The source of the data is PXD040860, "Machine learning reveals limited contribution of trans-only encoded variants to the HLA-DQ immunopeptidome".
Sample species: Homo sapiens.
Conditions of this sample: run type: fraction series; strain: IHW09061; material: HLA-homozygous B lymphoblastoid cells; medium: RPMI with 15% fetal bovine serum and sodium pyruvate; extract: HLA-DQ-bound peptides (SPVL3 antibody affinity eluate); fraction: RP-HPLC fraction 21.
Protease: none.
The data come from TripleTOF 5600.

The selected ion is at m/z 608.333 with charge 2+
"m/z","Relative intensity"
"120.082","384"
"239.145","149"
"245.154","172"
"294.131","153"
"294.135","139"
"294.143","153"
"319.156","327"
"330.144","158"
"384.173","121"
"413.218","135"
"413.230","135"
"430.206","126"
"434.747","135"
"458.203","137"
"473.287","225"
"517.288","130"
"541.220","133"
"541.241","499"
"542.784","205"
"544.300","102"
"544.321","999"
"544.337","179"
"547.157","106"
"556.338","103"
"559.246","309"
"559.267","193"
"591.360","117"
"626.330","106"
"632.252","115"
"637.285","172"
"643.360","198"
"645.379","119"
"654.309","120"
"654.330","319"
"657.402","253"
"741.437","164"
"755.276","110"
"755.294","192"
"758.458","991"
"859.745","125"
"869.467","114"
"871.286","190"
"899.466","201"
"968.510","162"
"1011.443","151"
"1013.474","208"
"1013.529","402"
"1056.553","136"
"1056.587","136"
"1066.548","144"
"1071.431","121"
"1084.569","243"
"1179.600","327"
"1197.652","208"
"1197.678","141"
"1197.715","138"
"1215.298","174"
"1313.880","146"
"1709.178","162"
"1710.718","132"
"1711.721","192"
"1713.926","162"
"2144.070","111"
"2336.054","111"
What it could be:
* [Gln->pyro-Glu]-QAFQTIARNAL | 99%
Elemental formula: C54H86N16O16
Monoisotopic mass: 1214.6408 Da
Cleavages seen: 9 of 10
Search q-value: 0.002
Protein's organism: Homo sapiens
Peak identities: imm F at 120.082, b3 at 330.144, ARNA internal at 413.230, a4 at 430.206, y8-18^2 at 434.747, b4 at 458.203, y4 at 473.287, y9^2 at 517.288, b5-18 at 541.241, b10^2 at 542.784, y10-17^2 at 544.300, y5 at 544.321, b5 at 559.246, b6-18 at 654.330, y6 at 657.402, y7-17 at 741.437, y7 at 758.458, y8-17 at 869.467, b8 at 899.466, b9 at 1013.529, a10 at 1056.553, b10-18 at 1066.548, b10 at 1084.569